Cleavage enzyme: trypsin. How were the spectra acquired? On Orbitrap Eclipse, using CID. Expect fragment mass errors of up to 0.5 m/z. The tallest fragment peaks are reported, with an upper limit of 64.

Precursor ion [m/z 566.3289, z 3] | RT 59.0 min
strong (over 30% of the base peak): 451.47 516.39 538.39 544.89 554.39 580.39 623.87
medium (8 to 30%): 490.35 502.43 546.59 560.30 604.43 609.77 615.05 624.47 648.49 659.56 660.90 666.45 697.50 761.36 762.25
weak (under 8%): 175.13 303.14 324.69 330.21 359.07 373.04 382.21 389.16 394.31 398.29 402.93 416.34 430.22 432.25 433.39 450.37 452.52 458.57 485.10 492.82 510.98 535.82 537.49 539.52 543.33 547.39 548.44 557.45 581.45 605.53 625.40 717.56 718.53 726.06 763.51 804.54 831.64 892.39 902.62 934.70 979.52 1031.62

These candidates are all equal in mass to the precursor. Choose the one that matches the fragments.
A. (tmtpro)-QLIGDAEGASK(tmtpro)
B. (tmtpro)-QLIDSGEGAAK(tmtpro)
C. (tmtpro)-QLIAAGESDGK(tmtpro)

A: (tmtpro)-QLIGDAEGASK(tmtpro).

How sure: 99%
Ions assigned: {"y1+": 451.47, "y2+": 538.39, "y3+": 609.77, "y4+": 666.45, "b2+": 546.59, "b3+": 659.56, "b5+": 831.64, "b6+": 902.62, "b7+": 1031.62, "b7++": 516.39, "b8++": 544.89, "b9++": 580.39, "b10++": 623.87, "y4-H2O+": 648.49, "b10-H2O++": 615.05, "y1+ M+1": 452.52, "y2+ M+1": 539.52, "b2+ M+1": 547.39}